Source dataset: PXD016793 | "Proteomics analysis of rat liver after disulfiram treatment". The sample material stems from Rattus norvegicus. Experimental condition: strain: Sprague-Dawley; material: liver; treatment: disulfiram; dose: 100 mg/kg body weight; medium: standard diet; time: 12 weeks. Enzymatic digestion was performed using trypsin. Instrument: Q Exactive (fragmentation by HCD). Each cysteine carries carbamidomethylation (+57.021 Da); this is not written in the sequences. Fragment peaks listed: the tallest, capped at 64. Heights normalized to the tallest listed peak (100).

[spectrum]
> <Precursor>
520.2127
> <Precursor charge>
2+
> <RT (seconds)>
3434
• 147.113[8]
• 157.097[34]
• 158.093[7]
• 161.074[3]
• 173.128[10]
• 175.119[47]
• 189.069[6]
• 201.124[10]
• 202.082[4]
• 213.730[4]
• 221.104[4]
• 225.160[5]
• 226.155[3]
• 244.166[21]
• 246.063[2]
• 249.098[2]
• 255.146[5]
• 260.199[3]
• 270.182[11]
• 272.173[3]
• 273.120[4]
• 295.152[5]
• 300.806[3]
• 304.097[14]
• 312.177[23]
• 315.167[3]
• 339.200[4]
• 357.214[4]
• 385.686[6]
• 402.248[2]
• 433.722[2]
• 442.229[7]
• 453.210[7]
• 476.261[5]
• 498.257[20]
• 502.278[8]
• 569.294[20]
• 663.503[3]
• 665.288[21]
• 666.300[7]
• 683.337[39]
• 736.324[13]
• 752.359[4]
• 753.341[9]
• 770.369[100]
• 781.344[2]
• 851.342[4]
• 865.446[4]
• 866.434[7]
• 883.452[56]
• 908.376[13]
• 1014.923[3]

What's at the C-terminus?
The residue is arginine (R).

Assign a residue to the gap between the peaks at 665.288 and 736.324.
The gap equals 71.036 and corresponds to alanine (A), which has a residue mass of 71.037.

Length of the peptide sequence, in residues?
9 amino acid residues.

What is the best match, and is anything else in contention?
MGDAPDYDR (near certain)

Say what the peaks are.
mz,ion
158.093,y1-NH3
161.074,a2
175.119,y1
189.069,b2
273.120,y2-NH3
304.097,b3
453.210,y3
665.288,y5
736.324,y6
851.342,y7
908.376,y8
Probable co-eluting peptide: GVLSNAWHR (2+), giving b2 157.097, b3 270.182, y2 312.177, b4 357.214, y3 498.257, y4 569.294, y5 683.337, y6 770.369, y7 883.452